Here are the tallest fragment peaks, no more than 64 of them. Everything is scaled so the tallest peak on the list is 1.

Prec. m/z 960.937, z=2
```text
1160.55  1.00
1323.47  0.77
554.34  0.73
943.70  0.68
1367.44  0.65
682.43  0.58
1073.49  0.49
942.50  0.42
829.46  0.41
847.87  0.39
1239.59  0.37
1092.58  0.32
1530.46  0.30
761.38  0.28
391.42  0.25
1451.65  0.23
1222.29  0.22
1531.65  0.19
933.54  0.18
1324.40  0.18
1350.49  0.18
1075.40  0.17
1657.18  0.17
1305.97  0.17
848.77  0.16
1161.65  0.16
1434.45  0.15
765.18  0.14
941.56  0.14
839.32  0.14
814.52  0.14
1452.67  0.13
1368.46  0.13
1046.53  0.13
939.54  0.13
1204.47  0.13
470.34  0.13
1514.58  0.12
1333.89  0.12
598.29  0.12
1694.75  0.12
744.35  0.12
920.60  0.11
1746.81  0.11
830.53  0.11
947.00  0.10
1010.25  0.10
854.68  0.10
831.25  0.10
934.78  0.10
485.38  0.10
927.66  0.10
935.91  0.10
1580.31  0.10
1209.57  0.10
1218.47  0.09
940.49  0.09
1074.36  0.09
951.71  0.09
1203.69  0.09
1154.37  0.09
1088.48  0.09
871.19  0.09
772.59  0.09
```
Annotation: [(554.34, "y4"), (682.43, "y5 +Q"), (829.46, "y6 +F"), (1073.49, "y8 +DE"), (1160.55, "y9 +S"), (1323.47, "y10 +Y"), (1451.65, "y11 +Q"), (1694.75, "y13 +NE"), (847.87, "y13^2"), (470.34, "b4"), (598.29, "b5 +Q"), (761.38, "b6 +Y"), (1092.58, "b9 +SDE"), (1239.59, "b10 +F"), (1746.81, "b14"), (744.35, "b6-17"), (830.53, "y6+i"), (1074.36, "y8+i"), (1161.65, "y9+i"), (1324.40, "y10+i"), (1452.67, "y11+i")]
Top candidate: IINEQYSDEFQYTDR (almost certain, 99%)
Chemical formula: C84H121N21O31
Monoisotopic mass: 1919.8537 Da
Bond coverage: 9 of 14
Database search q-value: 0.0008
Protein match: GDP-Man:Man(3)GlcNAc(2)-PP-Dol alpha-1,2-mannosyltransferase (A0A8W8MQP6)
Organism: Magallana gigas

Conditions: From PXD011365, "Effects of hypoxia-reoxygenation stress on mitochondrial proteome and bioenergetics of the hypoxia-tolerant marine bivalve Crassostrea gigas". The biological material was derived from Magallana gigas. The sample: material: gill mitochondria. Protease used: trypsin. MS/MS fragmentation: CID. Fragments were measured at unit resolution, so match them within 0.5 m/z.